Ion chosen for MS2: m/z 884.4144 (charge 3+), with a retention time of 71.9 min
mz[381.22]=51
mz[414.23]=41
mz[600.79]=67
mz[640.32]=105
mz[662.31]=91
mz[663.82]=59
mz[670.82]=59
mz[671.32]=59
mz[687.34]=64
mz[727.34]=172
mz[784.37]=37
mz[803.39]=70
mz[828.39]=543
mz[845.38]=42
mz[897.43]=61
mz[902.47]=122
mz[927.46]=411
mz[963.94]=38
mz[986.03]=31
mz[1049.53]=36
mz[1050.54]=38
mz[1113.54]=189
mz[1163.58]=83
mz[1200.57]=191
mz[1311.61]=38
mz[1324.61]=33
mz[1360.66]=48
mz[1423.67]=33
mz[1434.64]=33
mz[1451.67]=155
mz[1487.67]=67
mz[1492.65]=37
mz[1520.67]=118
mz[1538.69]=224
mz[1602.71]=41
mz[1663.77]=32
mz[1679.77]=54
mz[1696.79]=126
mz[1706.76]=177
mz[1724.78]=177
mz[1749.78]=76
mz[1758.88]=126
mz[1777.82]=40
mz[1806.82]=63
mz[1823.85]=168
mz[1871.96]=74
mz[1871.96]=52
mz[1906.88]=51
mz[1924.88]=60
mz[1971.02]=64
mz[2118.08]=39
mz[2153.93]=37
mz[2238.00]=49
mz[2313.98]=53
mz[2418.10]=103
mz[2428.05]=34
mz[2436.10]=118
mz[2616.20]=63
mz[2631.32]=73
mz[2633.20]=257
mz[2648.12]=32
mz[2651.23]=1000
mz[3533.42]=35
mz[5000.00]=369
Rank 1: SKPTPEYVFNC(cam)QSWVTSC(cam)VFSK
Estimated confidence: very strong, 99%
Lower-ranked matches: nothing close
PTMs: carbamidomethylation on C11 and carbamidomethylation on C18 | Calculated monoisotopic mass: 2650.2196 Da | Error: +0.7 ppm | Share of listed intensity explained: 71% | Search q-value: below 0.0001 | Observed mass: 2650.221 Da
Assigned peaks: p+ (2651.23) | y7+ (828.39) | y8+ (927.46) | b13+ (1538.69) | y10+ (1200.57) | y9+ (1113.54) | b14+ (1724.78) | b14-H2O+ (1706.76) | y6+ (727.34) | b15+ (1823.85) | b12+ (1451.67) | a14+ (1696.79) | b8+ (902.47) | y20+ (2436.10) | b13-H2O+ (1520.67) | b20+ (2418.10) | b11++ (662.31) | b10+ (1163.58) | y14+ (1749.78) | b7+ (803.39) | y10++ (600.79) | internal-PTPEYV (687.34) | b15-NH3+ (1806.82) | b16+ (1924.88) | b16-H2O+ (1906.88) | y3+ (381.22) | y18+ (2238.00) | b4+ (414.23) | y13+ (1602.71) | b9+ isotope (1050.54) | y11-NH3+ (1311.61) | b18-H2O+ (2153.93) | b9+ (1049.53) | b12-NH3+ (1434.64) | a12+ (1423.67)

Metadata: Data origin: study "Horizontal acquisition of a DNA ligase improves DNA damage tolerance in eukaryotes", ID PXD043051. Sample organism: Adineta vaga. Experimental condition: material: whole animal soluble protein extract. The enzyme used for digestion was trypsin. Acquired on timsTOF Pro.